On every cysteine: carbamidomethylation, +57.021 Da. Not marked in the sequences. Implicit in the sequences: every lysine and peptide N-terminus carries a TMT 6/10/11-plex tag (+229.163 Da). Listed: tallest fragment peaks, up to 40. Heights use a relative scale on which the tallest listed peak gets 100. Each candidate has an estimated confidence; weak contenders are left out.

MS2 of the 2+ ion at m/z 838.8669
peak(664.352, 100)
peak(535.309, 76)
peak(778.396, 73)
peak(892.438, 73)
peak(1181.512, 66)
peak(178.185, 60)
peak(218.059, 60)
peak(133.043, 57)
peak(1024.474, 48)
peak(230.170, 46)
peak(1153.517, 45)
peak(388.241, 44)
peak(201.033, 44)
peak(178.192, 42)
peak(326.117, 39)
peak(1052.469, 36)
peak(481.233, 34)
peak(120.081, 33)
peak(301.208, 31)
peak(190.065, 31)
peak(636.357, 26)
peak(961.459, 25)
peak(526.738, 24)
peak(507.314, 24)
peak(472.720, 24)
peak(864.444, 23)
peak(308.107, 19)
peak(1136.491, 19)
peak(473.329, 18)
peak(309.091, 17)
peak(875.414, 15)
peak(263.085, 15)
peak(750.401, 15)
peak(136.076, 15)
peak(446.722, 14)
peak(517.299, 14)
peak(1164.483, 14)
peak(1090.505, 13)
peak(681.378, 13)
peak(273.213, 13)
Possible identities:
- ASFENNCEIGCF - confident, 99%
PTMs: only the fixed ones
Elemental formula: C68[13C]4H106N17[15N]O24S2
Bonds covered: 9 of 11
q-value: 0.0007
Protein match: Eukaryotic translation initiation factor 6 (EIF6, P56537)
Position in protein: 5-16
Taxon: Homo sapiens
Observed mass: 1675.719 Da
Cleavage: one end was not made by the enzyme
Order taken from the database: I9-G10, C11-F12
Peaks accounted for: b4 at 664.352; b3 at 535.309; b5 at 778.396; b6 at 892.438; b8 at 1181.512; int. GC at 218.059; imm C(cam) at 133.043; a7 at 1024.474; whole tag at 230.170; a8 at 1153.517; b2 at 388.241; y2 at 326.117; b7 at 1052.469; imm F at 120.081; b1 at 301.208; int. GC-CO at 190.065; a4 at 636.357; a3 at 507.314; a6 at 864.444; y2-H2O at 308.107; b6-NH3 at 875.414; a5 at 750.401; b3-H2O at 517.299; b8-NH3 at 1164.483; a1 at 273.213

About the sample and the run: organism=Homo sapiens. Protease used: trypsin. Fragment spectra were generated by HCD and measured on Q Exactive.